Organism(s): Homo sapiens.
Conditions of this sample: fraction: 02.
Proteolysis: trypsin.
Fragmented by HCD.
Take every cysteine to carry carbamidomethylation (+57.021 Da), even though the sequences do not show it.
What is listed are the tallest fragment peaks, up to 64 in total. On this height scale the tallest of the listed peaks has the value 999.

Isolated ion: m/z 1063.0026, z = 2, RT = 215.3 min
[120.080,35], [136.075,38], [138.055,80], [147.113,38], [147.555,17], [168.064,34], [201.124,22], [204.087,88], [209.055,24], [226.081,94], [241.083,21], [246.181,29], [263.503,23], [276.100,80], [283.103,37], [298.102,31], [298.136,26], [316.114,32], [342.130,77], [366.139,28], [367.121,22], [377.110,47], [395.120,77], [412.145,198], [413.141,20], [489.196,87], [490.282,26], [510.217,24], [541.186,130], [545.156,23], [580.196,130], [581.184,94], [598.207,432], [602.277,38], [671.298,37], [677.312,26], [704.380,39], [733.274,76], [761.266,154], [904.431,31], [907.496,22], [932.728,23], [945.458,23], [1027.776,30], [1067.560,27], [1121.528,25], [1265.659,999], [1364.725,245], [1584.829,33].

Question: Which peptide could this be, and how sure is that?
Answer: [Gln->pyro-Glu]-QNGEEGYVPTSYIDVTLEK
Estimated confidence: near certain
Competing matches: -

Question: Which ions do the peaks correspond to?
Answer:
1265.659  y11
598.207  b6
1364.725  y12
412.145  b4
761.266  b7
580.196  b6-H2O
541.186  b5
581.184  b6-NH3
226.081  b2
395.120  b4-NH3
733.274  a7
704.380  y6
147.113  y1
136.075  imm(Y)
283.103  b3
316.114  internal-GEE
298.102  internal-GEE-H2O
1067.560  y9
490.282  y4
677.312  internal-PTSYID
209.055  b2-NH3
201.124  internal-VT

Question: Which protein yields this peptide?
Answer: Formin-binding protein 1-like (FNBP1L, Q5T0N5), residues 582 to 600.

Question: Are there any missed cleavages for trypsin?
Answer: No missed sites.

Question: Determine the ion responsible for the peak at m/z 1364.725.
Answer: For m/z 1364.725, the assignment is y12: the last 12 residues (VPTSYIDVTLEK), charge 1+.

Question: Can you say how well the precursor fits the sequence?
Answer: The m/z calculates to 1063.0022, so the error is +0.4 ppm.